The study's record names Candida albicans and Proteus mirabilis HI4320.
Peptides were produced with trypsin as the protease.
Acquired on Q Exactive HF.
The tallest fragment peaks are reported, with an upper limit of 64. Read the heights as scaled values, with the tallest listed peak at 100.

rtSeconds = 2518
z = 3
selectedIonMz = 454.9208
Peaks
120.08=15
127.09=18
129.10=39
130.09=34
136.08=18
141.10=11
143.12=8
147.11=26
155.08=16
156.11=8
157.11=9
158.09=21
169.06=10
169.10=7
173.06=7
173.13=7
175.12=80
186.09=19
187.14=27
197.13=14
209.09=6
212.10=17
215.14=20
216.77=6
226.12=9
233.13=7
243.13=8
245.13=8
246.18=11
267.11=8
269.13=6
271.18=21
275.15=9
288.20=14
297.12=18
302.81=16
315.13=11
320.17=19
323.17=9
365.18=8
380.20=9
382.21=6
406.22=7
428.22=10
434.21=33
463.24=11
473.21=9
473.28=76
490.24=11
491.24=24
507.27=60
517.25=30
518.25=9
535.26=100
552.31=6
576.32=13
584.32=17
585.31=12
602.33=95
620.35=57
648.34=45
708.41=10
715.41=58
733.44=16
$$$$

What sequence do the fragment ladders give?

The precursor at m/z 454.9208 with charge 3+ has a neutral mass of 1361.741 Da.

From a start of water plus a proton (19.018), the y ions read from the C-terminal end:
y1 175.12: +156.10 = R
y2 288.20: +113.08 = L/I
y4 473.28: +185.08 = possibly A + N, or G + Q (order not shown)
y5 602.33: +129.05 = E
y6 715.41: +113.08 = L/I
Remaining mass between the last y ion and MH+: 647.34 = unidentified residues

Series: b; read from: N-terminus; start: a proton (1.007):
b2 320.17: +319.16 = possibly R + Y (order not shown)
b3 434.21: +114.04 = N
b4 535.26: +101.05 = T
b5 648.34: +113.08 = L/I

These singly charged ions give only part of the sequence: [319.16 Da]NTLLE[185.08 Da]LR. L is written for L/I.

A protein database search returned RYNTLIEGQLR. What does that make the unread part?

319.16 = RY (calculated 319.164)
185.08 = GQ (calculated 185.080)
The whole peptide comes to 1361.742 Da, against 1361.741 measured.

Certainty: 0.99
Interpreted peaks:
136.08  Imm-Y
157.11  y1-18
158.09  y1-17
175.12  y1
186.09  int(GQ)
187.14  int(TL-28)
197.13  int(TL-18)
215.14  int(TL)
243.13  int(IE)
271.18  y2-17
288.20  y2
297.12  int(EGQ-18)
315.13  int(EGQ)
320.17  b2
406.22  a3
428.22  int(IEGQ)
434.21  b3
473.28  y4
507.27  a4
517.25  b4-18
535.26  b4
584.32  y5-18
602.33  y5
620.35  a5
648.34  b5
715.41  y6